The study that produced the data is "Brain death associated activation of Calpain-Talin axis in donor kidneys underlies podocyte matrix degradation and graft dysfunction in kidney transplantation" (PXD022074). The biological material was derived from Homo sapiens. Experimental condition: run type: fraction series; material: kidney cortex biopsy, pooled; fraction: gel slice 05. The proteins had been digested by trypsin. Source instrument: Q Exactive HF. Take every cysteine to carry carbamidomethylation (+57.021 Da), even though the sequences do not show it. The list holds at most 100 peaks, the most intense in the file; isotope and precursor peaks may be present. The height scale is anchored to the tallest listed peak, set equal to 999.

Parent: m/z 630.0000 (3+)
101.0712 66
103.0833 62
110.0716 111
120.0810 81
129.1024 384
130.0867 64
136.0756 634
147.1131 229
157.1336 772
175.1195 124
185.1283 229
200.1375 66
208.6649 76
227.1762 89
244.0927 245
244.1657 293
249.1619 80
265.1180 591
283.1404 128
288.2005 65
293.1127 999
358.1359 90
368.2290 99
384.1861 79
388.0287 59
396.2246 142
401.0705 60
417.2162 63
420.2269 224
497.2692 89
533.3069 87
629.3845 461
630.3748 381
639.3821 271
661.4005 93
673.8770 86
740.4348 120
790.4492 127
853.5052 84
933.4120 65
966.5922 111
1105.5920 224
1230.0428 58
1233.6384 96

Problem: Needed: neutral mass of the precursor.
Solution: 1886.978 Da, i.e. (m/z − 1.00728) × 3.

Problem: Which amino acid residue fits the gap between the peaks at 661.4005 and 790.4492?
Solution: Gap of 129.0487 observed, consistent with residue mass 129.0426 for glutamate (E).

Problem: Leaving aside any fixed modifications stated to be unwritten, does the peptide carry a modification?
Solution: No modifications to list.

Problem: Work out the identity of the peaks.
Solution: 157.1336 is a2, 129.1024 is y1-H2O, 147.1131 is y1, 185.1283 is b2, 1105.5920 is y9, 420.2269 is y3, 790.4492 is y6, 1233.6384 is y10, 661.4005 is y5, 358.1359 is int. NEN, 533.3069 is y4, 673.8770 is y11++, 101.0712 is imm(Q), 130.0867 is y1-NH3

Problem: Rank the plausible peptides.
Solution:
  ALNENLQDTVEKICIK (99%)

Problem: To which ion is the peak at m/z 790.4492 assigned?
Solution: m/z 790.4492, ion y6, the last 6 residues (EKICIK), charge 1+.

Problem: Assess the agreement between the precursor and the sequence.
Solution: The m/z should be 629.9997 in theory, so the error is +0.5 ppm.

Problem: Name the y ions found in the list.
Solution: y1, y3, y4, y5, y6, y9, y10 and y11.

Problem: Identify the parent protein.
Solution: Protein mono-ADP-ribosyltransferase PARP4 (PARP4, Q9UKK3), residues 760 to 775.